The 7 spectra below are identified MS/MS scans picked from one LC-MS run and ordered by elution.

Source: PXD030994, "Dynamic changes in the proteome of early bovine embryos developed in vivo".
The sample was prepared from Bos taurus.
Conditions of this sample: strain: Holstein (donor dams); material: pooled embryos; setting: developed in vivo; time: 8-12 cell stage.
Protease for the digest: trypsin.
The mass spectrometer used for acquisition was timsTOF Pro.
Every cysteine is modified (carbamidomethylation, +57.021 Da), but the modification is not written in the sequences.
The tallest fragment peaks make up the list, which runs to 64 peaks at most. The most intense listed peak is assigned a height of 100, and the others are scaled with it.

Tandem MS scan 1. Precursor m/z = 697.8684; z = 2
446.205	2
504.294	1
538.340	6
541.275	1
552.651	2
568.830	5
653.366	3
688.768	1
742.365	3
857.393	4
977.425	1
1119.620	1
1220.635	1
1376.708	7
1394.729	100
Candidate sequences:
1. EEIRVDDHIIR [0.90]
Precursor error: -6.5 ppm
Cleavages seen: 3 of 10
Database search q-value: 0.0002
Ion assignments: y4+ = 538.340, y5+ = 653.366, y9++ = 568.830, b6+ = 742.365, b7+ = 857.393, y9-NH3+ = 1119.620, b8-NH3+ = 977.425, precursor+ = 1394.729

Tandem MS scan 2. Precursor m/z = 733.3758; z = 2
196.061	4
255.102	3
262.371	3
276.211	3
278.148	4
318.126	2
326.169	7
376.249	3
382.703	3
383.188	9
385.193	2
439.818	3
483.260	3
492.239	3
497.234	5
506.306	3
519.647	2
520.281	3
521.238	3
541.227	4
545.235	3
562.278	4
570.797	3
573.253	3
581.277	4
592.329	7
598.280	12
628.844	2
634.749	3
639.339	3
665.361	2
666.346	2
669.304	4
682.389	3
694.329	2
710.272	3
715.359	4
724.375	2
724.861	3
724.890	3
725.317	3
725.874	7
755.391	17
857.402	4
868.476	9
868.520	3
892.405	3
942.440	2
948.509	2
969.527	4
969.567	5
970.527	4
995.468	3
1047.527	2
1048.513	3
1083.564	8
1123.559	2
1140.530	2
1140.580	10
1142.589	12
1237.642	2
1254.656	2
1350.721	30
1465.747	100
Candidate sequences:
1. DPLGNTIYSETKK [0.99]
Precursor error: -6.1 ppm
Cleavages seen: 7 of 12
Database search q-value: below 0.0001
Ion assignments: y5+ = 592.329, y6+ = 755.391, y7+ = 868.476, y8+ = 969.527, y9+ = 1083.564, y10+ = 1140.580, y10++ = 570.797, y12+ = 1350.721, b3+ = 326.169, b4+ = 383.188, b5+ = 497.234, b6+ = 598.280, y10-NH3+ = 1123.559, y10-NH3++ = 562.278, b8-NH3+ = 857.402, precursor-H2O++ = 724.375, precursor-NH3++ = 724.861, precursor+ = 1465.747, internal-SET = 318.126, y8+ isotope = 970.527

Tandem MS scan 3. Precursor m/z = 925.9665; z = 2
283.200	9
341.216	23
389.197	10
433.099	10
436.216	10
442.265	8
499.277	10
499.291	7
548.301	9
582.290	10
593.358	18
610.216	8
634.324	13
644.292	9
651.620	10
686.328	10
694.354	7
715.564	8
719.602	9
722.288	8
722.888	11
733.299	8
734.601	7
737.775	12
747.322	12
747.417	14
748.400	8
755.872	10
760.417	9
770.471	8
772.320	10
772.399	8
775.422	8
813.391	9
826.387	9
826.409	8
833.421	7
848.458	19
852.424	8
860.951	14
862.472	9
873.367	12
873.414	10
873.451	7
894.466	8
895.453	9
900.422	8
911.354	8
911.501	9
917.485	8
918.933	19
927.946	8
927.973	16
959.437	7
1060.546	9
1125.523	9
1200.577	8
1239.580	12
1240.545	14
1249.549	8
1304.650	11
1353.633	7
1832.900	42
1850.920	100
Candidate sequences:
1. ILNTGLDM[+15.9949]ETLSICVR [0.99]
Precursor error: -5.0 ppm
Cleavages seen: 8 of 15
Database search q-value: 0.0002
Ion assignments: y5+ = 634.324, y6+ = 747.417, y7+ = 848.458, y10+ = 1239.580, y13++ = 755.872, b3+ = 341.216, b4+ = 442.265, b5+ = 499.291, b12+ = 1304.650, y9-CH4SO+ = 1060.546, b11-NH3+ = 1200.577, precursor+ = 1850.920

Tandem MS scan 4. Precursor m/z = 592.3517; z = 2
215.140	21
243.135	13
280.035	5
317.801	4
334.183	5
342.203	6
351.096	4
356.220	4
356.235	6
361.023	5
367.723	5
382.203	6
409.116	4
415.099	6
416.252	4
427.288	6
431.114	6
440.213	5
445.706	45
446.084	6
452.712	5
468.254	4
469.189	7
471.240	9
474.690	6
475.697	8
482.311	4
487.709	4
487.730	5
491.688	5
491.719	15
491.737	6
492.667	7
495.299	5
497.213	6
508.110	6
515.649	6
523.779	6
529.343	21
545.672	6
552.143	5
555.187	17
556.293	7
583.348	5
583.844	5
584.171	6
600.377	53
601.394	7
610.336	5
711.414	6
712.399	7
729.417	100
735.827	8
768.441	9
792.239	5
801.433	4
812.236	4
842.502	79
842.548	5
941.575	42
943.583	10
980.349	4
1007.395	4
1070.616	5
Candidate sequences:
1. LEVLEAILQR [0.99]
Precursor error: -7.1 ppm
Cleavages seen: 7 of 9
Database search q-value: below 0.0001
Ion assignments: y4+ = 529.343, y5+ = 600.377, y6+ = 729.417, y7+ = 842.502, y8+ = 941.575, y9+ = 1070.616, b2+ = 243.135, b3+ = 342.203, b7+ = 768.441, y6-H2O+ = 711.414, y6-NH3+ = 712.399, a2+ = 215.140, precursor-H2O++ = 583.348, precursor-NH3++ = 583.844, internal-EVLE = 471.240

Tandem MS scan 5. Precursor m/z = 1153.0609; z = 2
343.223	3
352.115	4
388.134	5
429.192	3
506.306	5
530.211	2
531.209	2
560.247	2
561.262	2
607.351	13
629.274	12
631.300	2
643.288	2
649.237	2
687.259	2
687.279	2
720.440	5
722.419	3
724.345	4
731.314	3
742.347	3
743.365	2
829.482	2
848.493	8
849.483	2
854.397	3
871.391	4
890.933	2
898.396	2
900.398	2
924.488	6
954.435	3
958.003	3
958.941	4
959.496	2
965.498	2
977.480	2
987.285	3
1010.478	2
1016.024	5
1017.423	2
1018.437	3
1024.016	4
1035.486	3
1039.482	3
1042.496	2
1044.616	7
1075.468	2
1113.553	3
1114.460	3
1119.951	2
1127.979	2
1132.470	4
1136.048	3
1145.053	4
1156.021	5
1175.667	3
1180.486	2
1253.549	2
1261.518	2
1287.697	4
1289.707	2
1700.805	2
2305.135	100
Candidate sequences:
1. EEEAVAIEM[+15.9949]NEPVQLTFALR [0.99]
Precursor error: -10.2 ppm
Cleavages seen: 12 of 19
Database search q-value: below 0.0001
Ion assignments: y4+ = 506.306, y5+ = 607.351, y6+ = 720.440, y7+ = 848.493, y9+ = 1044.616, y11+ = 1287.697, y17++ = 959.496, y18++ = 1024.016, b3+ = 388.134, b6+ = 629.274, b7+ = 742.347, b8+ = 871.391, b9+ = 1018.437, b10+ = 1132.470, b11+ = 1261.518, b7-H2O+ = 724.345, b9-CH4SO+ = 954.435, b10-H2O+ = 1114.460, precursor+ = 2305.135, internal-EEAV = 429.192

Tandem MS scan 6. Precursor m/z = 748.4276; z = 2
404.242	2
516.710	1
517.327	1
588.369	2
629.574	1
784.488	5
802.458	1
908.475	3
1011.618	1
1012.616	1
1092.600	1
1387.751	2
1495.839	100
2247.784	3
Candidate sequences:
1. GQWINLPVLNLTK [0.90]
Precursor error: -10.2 ppm
Cleavages seen: 3 of 12
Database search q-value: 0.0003
Ion assignments: y5+ = 588.369, y7+ = 784.488, y9+ = 1011.618, y9+ isotope = 1012.616

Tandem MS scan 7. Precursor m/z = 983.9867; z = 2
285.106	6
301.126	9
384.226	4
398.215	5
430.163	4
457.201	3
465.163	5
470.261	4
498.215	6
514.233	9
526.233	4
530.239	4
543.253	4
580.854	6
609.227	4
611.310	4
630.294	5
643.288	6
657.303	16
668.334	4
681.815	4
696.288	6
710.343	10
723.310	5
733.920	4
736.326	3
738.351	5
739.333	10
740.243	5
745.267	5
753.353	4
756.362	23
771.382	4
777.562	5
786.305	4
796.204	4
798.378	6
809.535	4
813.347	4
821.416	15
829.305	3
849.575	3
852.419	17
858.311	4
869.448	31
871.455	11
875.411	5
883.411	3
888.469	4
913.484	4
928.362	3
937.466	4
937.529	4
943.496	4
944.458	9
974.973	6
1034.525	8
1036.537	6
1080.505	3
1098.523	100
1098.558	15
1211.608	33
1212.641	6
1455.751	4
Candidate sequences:
1. VNWNEILPGFEM[+15.9949]NFIK [0.90]
Precursor error: -3.6 ppm
Cleavages seen: 6 of 15
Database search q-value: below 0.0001
Ion assignments: y5+ = 668.334, y7+ = 944.458, y9+ = 1098.523, y10+ = 1211.608, b4+ = 514.233, b5+ = 643.288, b6+ = 756.362, b7+ = 869.448, y9-CH4SO+ = 1034.525, y9-H2O+ = 1080.505, b6-H2O+ = 738.351, b6-NH3+ = 739.333, b7-NH3+ = 852.419, precursor-H2O++ = 974.973, internal-NW = 301.126, internal-NEIL = 470.261, internal-WNEI = 543.253